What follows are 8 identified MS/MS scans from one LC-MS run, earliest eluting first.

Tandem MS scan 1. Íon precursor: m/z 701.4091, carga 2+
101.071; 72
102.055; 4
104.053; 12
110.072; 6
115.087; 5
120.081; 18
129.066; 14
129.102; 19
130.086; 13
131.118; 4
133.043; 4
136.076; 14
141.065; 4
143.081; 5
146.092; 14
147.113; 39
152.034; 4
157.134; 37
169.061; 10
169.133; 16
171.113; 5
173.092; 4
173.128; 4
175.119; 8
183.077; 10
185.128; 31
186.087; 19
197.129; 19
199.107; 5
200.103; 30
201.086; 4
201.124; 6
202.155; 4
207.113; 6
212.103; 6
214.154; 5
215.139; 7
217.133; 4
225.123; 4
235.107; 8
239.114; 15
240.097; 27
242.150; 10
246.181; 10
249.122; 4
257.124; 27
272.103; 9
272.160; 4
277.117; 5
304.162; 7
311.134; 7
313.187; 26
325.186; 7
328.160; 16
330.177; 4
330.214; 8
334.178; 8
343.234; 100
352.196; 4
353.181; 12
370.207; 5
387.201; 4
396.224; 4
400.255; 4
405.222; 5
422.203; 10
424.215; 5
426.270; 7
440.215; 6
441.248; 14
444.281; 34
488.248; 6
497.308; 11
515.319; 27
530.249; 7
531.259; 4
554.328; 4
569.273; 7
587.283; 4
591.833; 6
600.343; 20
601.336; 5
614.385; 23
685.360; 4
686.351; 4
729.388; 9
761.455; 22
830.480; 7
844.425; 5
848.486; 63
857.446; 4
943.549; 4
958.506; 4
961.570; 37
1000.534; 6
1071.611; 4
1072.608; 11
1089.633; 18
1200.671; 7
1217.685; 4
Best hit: LAQQLSFVATPVK 99%
Formula: C65H108N16O18 | Theoretical neutral mass: 1400.8028 Da | Backbone bonds with an ion: 11 of 12 | Order not shown by the fragments: L1-A2
Peak identities:
  101.07 Imm-Q
  120.08 Imm-F
  129.10 y1-H2O
  130.09 y1-NH3
  147.11 y1
  157.13 a2
  169.13 internal-PV-CO
  171.11 internal-VA
  173.09 internal-AT
  173.13 internal-LS-CO
  185.13 b2
  197.13 internal-PV
  199.11 internal-TP
  200.10 internal-AQ
  201.12 internal-LS
  207.11 internal-SF-CO
  214.15 internal-QL-CO
  235.11 internal-SF
  242.15 internal-QL
  246.18 y2
  257.12 internal-QQ
  272.16 internal-VAT
  313.19 b3
  328.16 internal-AQQ
  334.18 internal-SFV
  343.23 y3
  370.21 internal-QQL
  424.22 b4-NH3
  426.27 y4-H2O
  441.25 b4
  444.28 y4
  497.31 y5-H2O
  515.32 y5
  554.33 b5
  600.34 y11-H2O²⁺
  614.39 y6
  761.46 y7
  830.48 y8-H2O
  848.49 y8
  961.57 y9
  1071.61 y10-H2O
  1072.61 y10-NH3
  1089.63 y10
  1200.67 y11-NH3
  1217.69 y11

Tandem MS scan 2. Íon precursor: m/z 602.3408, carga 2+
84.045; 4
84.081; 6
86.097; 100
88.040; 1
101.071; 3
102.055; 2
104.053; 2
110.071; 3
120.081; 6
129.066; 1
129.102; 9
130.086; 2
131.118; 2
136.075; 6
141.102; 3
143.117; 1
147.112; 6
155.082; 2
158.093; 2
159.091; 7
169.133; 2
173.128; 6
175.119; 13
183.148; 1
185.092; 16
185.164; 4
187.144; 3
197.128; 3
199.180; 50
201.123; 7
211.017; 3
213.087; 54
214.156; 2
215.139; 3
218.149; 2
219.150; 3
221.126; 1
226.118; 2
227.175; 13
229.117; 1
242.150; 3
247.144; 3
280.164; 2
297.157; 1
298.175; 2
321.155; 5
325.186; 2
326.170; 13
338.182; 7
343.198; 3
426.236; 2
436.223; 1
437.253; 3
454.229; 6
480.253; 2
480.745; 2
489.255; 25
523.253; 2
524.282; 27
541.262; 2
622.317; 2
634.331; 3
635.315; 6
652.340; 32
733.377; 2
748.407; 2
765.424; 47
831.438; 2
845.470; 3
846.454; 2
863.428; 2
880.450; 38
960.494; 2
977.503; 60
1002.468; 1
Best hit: ILPDIQSVYR 99%
Formula: C55H90N14O16 | Theoretical neutral mass: 1202.6659 Da | Backbone bonds with an ion: 8 of 9 | Order not shown by the fragments: none
Peak identities:
  84.05 Imm-Q-NH3
  86.10 Imm-L/I
  88.04 Imm-D
  101.07 Imm-Q
  136.08 Imm-Y
  158.09 y1-NH3
  175.12 y1
  185.09 internal-PD-CO
  199.18 a2
  201.12 internal-DI-CO
  213.09 internal-PD
  214.16 internal-IQ-CO
  227.18 b2
  229.12 internal-DI
  242.15 internal-IQ
  321.16 y2-NH3
  326.17 internal-LPD
  338.18 y2
  437.25 y3
  454.23 internal-PDIQ
  480.25 y8-H2O²⁺
  480.75 y8-NH3²⁺
  489.26 y8²⁺
  524.28 y4
  541.26 internal-PDIQS
  634.33 y5-H2O
  635.32 y5-NH3
  652.34 y5
  765.42 y6
  863.43 y7-NH3
  880.45 y7
  977.50 y8

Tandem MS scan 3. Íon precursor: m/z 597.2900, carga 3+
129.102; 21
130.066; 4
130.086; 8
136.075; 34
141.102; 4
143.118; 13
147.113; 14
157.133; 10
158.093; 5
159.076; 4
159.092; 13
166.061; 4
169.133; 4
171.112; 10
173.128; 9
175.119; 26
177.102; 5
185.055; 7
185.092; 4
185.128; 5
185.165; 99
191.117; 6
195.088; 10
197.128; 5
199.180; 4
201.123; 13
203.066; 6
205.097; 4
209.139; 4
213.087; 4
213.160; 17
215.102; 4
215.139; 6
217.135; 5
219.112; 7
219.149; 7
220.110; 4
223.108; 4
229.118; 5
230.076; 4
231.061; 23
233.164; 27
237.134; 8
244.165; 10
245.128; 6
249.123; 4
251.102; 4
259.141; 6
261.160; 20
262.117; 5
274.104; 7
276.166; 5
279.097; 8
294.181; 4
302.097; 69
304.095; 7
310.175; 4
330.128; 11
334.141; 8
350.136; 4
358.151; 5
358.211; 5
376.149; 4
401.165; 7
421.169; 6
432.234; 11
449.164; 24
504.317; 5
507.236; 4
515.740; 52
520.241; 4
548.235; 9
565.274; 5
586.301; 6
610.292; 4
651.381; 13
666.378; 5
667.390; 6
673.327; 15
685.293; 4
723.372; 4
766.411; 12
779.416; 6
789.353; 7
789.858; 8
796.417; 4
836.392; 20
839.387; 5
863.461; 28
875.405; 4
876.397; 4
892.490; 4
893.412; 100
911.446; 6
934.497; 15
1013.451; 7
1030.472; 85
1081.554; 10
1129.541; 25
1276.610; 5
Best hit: IVDDAFVHGYSYFTR 99%
Formula: C84H116N20O24 | Theoretical neutral mass: 1788.8471 Da | Backbone bonds with an ion: 10 of 14 | Order not shown by the fragments: I1-V2, D3-A5, Y12-F13
Peak identities:
  136.08 Imm-Y
  158.09 y1-NH3
  175.12 y1
  185.17 a2
  191.12 internal-AF-CO
  195.09 internal-HG
  203.07 internal-DD-CO
  209.14 internal-VH-CO
  213.16 b2
  215.10 internal-VD
  219.11 internal-AF
  223.11 internal-YS-CO
  231.06 internal-DD
  237.13 internal-VH
  249.12 internal-FT
  251.10 internal-YS
  259.14 y2-NH3
  276.17 y2
  302.10 internal-DDA
  310.18 b3-H2O
  330.13 internal-VDD
  334.14 internal-DAF
  358.15 internal-HGY
  401.17 internal-VDDA
  449.16 internal-DDAF
  515.74 y8²⁺
  565.27 y9²⁺
  586.30 y4
  673.33 y5
  789.35 y13²⁺
  789.86 y13²⁺ M+1
  836.39 y6
  875.41 y7-H2O
  893.41 y7
  1013.45 y8-NH3
  1030.47 y8
  1129.54 y9
  1276.61 y10

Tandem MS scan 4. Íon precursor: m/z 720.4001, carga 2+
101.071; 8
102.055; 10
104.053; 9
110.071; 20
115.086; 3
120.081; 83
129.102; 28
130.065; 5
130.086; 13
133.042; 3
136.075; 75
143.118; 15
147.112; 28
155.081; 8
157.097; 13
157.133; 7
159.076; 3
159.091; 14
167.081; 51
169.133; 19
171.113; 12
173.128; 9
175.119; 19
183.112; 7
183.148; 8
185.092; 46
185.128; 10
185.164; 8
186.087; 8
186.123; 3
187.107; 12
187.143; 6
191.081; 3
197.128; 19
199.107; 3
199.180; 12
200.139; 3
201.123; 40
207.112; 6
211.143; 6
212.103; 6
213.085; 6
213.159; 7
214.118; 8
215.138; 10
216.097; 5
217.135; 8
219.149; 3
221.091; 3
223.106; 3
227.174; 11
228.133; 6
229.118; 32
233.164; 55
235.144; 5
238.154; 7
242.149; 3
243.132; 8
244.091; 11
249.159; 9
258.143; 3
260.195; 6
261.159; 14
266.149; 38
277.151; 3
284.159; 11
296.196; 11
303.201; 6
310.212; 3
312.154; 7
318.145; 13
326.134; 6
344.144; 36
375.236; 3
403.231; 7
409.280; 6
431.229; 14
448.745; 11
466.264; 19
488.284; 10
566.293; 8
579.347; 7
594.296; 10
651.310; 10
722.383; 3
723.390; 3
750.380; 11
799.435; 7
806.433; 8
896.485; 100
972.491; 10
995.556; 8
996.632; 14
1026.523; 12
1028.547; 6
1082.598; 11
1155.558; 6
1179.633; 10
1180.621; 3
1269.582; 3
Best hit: FIPSVPGYLYGVK 99%
Formula: C72H106N14O17 | Theoretical neutral mass: 1438.7860 Da | Backbone bonds with an ion: 8 of 12 | Order not shown by the fragments: F1-I2, P3-S4, G7-Y8, G11-V12
Peak identities:
  120.08 Imm-F
  129.10 y1-H2O
  130.09 y1-NH3
  136.08 Imm-Y
  147.11 y1
  233.16 a2
  261.16 b2
  266.15 internal-PSV-H2O
  284.16 internal-PSV
  303.20 y3
  318.15 internal-PGY
  431.23 internal-PGYL
  448.75 y8²⁺
  466.26 y4
  579.35 y5
  651.31 internal-PGYLYG
  799.44 y7
  896.49 y8
  995.56 y9
  1179.63 y11

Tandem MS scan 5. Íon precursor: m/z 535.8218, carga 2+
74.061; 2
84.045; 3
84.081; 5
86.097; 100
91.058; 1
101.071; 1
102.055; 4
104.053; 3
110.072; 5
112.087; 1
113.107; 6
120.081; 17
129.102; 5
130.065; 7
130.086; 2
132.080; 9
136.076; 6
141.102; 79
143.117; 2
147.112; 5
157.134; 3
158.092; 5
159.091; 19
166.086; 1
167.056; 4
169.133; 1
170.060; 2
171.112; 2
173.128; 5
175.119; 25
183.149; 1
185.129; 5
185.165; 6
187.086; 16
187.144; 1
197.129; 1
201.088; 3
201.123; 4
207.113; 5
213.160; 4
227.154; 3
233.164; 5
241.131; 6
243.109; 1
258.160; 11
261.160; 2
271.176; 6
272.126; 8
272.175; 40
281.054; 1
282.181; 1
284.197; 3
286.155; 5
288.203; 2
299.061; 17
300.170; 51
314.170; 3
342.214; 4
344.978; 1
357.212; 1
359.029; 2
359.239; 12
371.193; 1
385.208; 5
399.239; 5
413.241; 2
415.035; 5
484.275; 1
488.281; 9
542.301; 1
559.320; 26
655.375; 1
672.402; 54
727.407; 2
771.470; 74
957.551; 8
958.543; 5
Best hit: IWVIAEALR 99%
Formula: C51H83N13O12 | Theoretical neutral mass: 1069.6284 Da | Backbone bonds with an ion: 8 of 8 | Order not shown by the fragments: none
Peak identities:
  84.05 Imm-E-H2O
  86.10 Imm-L/I
  102.06 Imm-E
  112.09 Imm-R-NH3
  157.13 internal-IA-CO
  158.09 y1-NH3
  159.09 Imm-W
  175.12 y1
  185.13 internal-IA
  185.17 internal-VI-CO
  201.09 internal-AE
  213.16 internal-VI
  258.16 internal-WV-CO
  271.18 y2-NH3
  272.13 internal-AEA
  272.18 a2
  284.20 internal-VIA
  286.16 internal-WV
  288.20 y2
  300.17 b2
  314.17 internal-IAE
  342.21 y3-NH3
  359.24 y3
  385.21 internal-IAEA
  399.24 b3
  413.24 internal-VIAE
  488.28 y4
  559.32 y5
  655.38 y6-NH3
  672.40 y6
  771.47 y7
  957.55 y8

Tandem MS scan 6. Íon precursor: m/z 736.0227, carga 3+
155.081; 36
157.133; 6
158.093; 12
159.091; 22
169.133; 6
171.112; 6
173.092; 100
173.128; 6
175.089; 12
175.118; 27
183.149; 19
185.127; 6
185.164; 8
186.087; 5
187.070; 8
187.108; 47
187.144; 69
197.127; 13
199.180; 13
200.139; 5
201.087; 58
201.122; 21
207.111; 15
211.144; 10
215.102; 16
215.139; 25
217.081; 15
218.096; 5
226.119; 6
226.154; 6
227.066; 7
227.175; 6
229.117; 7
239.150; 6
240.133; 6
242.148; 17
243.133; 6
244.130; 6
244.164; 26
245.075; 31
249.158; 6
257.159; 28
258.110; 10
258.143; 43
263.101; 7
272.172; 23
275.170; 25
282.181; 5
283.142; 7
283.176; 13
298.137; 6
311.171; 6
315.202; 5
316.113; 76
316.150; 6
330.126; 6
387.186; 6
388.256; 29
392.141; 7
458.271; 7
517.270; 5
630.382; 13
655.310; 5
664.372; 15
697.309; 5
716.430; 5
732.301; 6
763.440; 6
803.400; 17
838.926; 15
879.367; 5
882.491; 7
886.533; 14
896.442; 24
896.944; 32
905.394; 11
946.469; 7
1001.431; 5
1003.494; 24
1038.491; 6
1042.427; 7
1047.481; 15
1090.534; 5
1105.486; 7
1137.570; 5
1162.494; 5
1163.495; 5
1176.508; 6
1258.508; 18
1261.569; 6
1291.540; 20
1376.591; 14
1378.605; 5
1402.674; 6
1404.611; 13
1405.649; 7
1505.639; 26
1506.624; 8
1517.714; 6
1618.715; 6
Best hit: AEDVDAAEDRELFDEILQK 90%
Formula: C94H148N24O37 | Theoretical neutral mass: 2205.0437 Da | Backbone bonds with an ion: 7 of 18 | Order not shown by the fragments: A1-E2, A6-D14, E15-I16, Q18-K19
Peak identities:
  173.09 a2
  201.09 b2
  257.16 y2-H2O
  258.11 internal-DAA
  258.14 y2-NH3
  275.17 y2
  316.11 b3
  330.13 internal-DVD
  388.26 y3
  630.38 y5
  838.93 y14²⁺
  896.44 y15²⁺
  896.94 y15²⁺ M+1
  1003.49 y17²⁺

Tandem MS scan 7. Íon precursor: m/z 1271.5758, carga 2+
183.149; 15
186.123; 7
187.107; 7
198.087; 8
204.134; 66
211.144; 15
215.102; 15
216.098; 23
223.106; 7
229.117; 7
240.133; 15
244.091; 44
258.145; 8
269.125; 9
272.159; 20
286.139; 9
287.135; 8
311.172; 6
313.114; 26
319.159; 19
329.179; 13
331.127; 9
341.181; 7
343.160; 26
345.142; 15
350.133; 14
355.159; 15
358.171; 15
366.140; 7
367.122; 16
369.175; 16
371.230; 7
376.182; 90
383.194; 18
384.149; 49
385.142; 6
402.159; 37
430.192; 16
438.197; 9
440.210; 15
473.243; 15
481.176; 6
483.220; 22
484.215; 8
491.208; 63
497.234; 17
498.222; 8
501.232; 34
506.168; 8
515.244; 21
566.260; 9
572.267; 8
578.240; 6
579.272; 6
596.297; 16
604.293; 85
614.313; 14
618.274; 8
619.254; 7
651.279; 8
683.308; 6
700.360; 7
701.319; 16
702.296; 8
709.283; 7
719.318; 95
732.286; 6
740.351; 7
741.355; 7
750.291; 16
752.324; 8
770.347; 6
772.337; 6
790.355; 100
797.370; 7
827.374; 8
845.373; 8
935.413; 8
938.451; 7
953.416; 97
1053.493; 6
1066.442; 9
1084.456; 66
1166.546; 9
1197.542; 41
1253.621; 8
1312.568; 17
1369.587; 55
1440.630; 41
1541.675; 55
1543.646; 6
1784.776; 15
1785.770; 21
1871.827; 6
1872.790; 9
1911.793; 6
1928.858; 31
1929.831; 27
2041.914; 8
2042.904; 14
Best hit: VDQSALGSGWTAGDIMYADLDGDGK 99%
Formula: C108H164N28O41S | Theoretical neutral mass: 2541.1329 Da | Backbone bonds with an ion: 20 of 24 | Order not shown by the fragments: V1-D2, G7-S8, G9-W10, G24-K25
Peak identities:
  186.12 y2-H2O
  187.11 a2
  198.09 internal-QS-H2O
  204.13 y2
  215.10 b2
  216.10 internal-QS
  229.12 internal-DI
  240.13 internal-LGS-H2O
  244.09 internal-DQ
  258.15 internal-LGS
  269.13 internal-QSA-H2O
  272.16 internal-SAL
  286.14 internal-GDI
  287.14 internal-QSA
  319.16 y3
  329.18 internal-SALG
  343.16 b3
  345.14 internal-TAGD
  350.13 internal-YAD
  358.17 y4-H2O
  376.18 y4
  402.16 internal-DQSA
  430.19 b4
  481.18 internal-MYAD
  483.22 b5-H2O
  491.21 y5
  501.23 b5
  596.30 b6-H2O
  604.29 y6
  614.31 b6
  702.30 y7-NH3
  719.32 y7
  740.35 b8-H2O
  790.36 y8
  797.37 b9-H2O
  935.41 y9-H2O
  953.42 y9
  1066.44 y10-H2O
  1084.46 y10
  1197.54 y11
  1312.57 y12
  1369.59 y13
  1440.63 y14
  1541.68 y15
  1784.78 y17
  1785.77 y17 M+1
  1911.79 y19-NH3
  2041.91 y20
  2042.90 y20 M+1

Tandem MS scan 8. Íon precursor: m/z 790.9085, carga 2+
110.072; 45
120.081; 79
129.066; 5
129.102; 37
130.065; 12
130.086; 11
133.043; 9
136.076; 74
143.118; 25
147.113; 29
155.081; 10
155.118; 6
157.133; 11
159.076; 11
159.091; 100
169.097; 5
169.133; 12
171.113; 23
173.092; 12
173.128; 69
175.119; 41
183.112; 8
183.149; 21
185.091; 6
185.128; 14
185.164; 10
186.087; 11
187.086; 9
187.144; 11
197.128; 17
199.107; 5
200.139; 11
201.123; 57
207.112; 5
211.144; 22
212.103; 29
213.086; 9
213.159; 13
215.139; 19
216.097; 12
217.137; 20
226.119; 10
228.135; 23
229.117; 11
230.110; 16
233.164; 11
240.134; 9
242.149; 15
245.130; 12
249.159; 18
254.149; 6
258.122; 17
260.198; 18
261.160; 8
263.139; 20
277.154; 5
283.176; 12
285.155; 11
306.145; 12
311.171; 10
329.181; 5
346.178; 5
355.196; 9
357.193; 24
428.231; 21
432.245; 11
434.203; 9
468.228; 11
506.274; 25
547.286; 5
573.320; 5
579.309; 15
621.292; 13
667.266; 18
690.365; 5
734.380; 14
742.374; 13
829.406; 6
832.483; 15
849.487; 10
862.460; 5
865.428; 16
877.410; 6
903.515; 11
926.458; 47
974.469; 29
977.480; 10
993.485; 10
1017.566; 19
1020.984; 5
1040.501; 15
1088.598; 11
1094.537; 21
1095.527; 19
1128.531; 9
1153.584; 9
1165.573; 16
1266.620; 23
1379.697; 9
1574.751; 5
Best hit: GIWALNPSYFGDIK 99%
Formula: C76H109N17O20 | Theoretical neutral mass: 1579.8035 Da | Backbone bonds with an ion: 11 of 13 | Order not shown by the fragments: G1-I2, G11-D12
Peak identities:
  120.08 Imm-F
  129.10 y1-H2O
  130.09 y1-NH3
  136.08 Imm-Y
  143.12 a2
  147.11 y1
  159.09 Imm-W
  171.11 b2
  260.20 y2
  357.19 b3
  428.23 b4
  432.25 y4
  579.31 y5
  667.27 internal-PSYFGD
  742.37 y6
  829.41 y7
  926.46 y8
  1040.50 y9
  1153.58 y10

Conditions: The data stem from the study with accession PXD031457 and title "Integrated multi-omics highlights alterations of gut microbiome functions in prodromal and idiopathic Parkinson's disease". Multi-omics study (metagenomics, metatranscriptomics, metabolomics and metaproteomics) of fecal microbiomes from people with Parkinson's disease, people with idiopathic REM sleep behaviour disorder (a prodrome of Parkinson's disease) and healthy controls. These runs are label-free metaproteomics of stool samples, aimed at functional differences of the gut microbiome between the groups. The sample: organism: human gut metagenome; material: feces. Peptides were produced with trypsin as the protease. Instrument of acquisition: Q Exactive HF.